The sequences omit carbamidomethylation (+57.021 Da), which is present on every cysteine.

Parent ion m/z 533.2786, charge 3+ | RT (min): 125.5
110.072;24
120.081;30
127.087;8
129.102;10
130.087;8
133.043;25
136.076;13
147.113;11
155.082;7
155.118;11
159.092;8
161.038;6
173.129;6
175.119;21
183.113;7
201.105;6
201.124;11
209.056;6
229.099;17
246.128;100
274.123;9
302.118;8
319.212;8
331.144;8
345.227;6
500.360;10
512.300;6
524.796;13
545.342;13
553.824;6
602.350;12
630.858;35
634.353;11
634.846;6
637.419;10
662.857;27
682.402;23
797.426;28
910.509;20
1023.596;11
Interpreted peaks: 110.072 [H immonium]; 127.087 [internal GP-CO]; 133.043 [a1]; 155.082 [internal GP]; 173.129 [internal SL-CO]; 175.119 [y1]; 183.113 [internal SL-H2O]; 201.124 [internal SL]; 246.128 [a2]; 274.123 [b2]; 302.118 [internal GPM[+15.9949]]; 331.144 [b3]; 345.227 [y3]; 512.300 [y9++]; 545.342 [y5]; 602.350 [y11-CH4SO++]; 630.858 [y12-CH4SO++]; 634.353 [y11++]; 662.857 [y12++]; 682.402 [y6]; 797.426 [y7]; 910.509 [y8]; 1023.596 [y9]
What it could be:
1. CLGPM[+15.9949]LLDHSLAVR, 99%
Mods: oxidation on M5
Error: +1.5 ppm
Share of listed intensity explained: 70%
Bond coverage: 9 of 13

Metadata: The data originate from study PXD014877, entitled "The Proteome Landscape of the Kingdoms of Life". Conditions of this sample: organism: Gallus gallus; fraction: high-pH fraction 7. Peptides were generated by digestion with trypsin. Peptides were fragmented with HCD and the spectra were recorded on Q Exactive.